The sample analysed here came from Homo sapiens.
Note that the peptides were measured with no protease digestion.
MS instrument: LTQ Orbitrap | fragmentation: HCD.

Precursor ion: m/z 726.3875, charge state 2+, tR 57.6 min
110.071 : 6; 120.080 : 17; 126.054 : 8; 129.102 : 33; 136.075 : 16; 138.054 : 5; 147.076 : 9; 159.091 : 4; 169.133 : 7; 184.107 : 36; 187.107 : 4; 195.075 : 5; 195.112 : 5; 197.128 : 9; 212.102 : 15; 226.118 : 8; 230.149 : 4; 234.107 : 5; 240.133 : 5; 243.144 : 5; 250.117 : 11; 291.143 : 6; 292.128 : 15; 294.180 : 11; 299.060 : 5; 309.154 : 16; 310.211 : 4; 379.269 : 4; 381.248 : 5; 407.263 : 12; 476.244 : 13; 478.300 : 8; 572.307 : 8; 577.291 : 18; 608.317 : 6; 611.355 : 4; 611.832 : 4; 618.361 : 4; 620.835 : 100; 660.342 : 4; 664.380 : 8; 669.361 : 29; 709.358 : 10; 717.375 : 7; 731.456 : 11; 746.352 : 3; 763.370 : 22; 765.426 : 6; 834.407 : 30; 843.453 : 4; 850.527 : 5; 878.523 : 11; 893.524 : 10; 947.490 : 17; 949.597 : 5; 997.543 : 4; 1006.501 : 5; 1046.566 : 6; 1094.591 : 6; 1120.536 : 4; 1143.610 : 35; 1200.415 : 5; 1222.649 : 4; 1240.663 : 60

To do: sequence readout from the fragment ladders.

For the precursor at m/z 726.3875 in charge state 2+, the neutral mass is 1450.760 Da.

y-ion series, C-terminus onward, starting at 19.018 (water plus a proton):
y1 147.076: +128.058 = Q
y2 234.107: +87.031 = S
y? 476.244: +242.137 = a gap consistent with E + L/I, or K + N
y? 577.291: +101.047 = T
y? 763.370: +186.079 = W
y? 834.407: +71.037 = A
y? 947.490: +113.083 = L/I
y? 1046.566: +99.076 = V
y? 1143.610: +97.044 = P
y? 1240.663: +97.053 = P
MH+ - last y ion: 211.10 = a gap consistent with N + P

We read the b series from the N-terminus, starting from a proton (1.007):
b2 212.102: +211.095 = a gap consistent with N + P
b3 309.154: +97.052 = P
b? 618.361: +309.207 = a gap (residues unknown)

Putting the steps together: {211.095}PPVLAWT{242.137}SQ. This is not a full sequence. Read L as L or I.

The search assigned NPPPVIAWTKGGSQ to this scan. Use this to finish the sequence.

Gap 211.095 -> NP (211.096)
Gap 242.137 -> KGG (242.138)
Its calculated mass is 1450.757 Da, and the precursor gives 1450.760.

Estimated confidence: 99%
Assigned peaks: 147.076 y1, 159.091 imm. W, 169.133 PV-CO internal, 184.107 a2, 195.075 b2-NH3, 195.112 PP internal, 197.128 PV internal, 212.102 b2, 230.149 TK internal, 234.107 y2, 243.144 KGG internal, 291.143 b3-H2O, 292.128 b3-NH3, 294.180 PPV internal, 309.154 b3, 310.211 PVI internal, 381.248 PVIA internal, 407.263 PPVI internal, 476.244 y5, 478.300 PPVIA internal, 572.307 y11++, 577.291 y6, 611.832 y12-H2O++, 618.361 b6, 620.835 y12++, 664.380 PPVIAW internal, 669.361 y13++, 717.375 parent-H2O++, 763.370 y7, 834.407 y8, 947.490 y9, 1046.566 y10, 1143.610 y11, 1222.649 y12-H2O, 1240.663 y12